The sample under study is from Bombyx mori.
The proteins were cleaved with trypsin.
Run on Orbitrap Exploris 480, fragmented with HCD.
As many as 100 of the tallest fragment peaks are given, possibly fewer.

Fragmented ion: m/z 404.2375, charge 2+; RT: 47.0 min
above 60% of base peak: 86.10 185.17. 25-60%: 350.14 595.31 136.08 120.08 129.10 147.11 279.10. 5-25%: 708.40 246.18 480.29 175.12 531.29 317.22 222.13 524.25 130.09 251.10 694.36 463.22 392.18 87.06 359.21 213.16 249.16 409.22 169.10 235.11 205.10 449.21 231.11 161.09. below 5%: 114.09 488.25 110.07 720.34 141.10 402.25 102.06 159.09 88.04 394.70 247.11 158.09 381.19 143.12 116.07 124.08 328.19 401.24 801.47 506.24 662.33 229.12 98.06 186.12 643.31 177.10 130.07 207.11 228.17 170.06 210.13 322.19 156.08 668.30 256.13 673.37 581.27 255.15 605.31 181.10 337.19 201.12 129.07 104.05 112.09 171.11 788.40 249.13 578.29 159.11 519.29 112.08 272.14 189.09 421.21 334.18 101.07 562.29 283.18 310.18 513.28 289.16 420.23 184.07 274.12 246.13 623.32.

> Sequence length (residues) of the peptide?
7 residues long.

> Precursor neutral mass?
A neutral mass of 806.460 Da follows from (m/z − 1.00728) × 2.

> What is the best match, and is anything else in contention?
VIDYAVK, probability 0.99

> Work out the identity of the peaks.
86.10 (immonium L/I), 185.17 (a2), 350.14 (DYA internal), 595.31 (y5), 136.08 (immonium Y), 129.10 (y1-18), 147.11 (y1), 279.10 (DY internal), 708.40 (y6), 246.18 (y2), 480.29 (y4), 317.22 (y3), 130.09 (y1-17), 251.10 (DY-28 internal), 463.22 (IDYA internal), 392.18 (IDY internal), 213.16 (b2), 235.11 (YA internal), 449.21 (DYAV internal), 88.04 (immonium D), 143.12 (AV-28 internal), 328.19 (b3), 229.12 (ID internal), 207.11 (YA-28 internal), 228.17 (y2-18), 201.12 (ID-28 internal), 171.11 (AV internal), 578.29 (y5-17), 562.29 (b5), 310.18 (b3-18)

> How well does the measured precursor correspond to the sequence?
The m/z calculates to 404.2342, so the error is +8.2 ppm.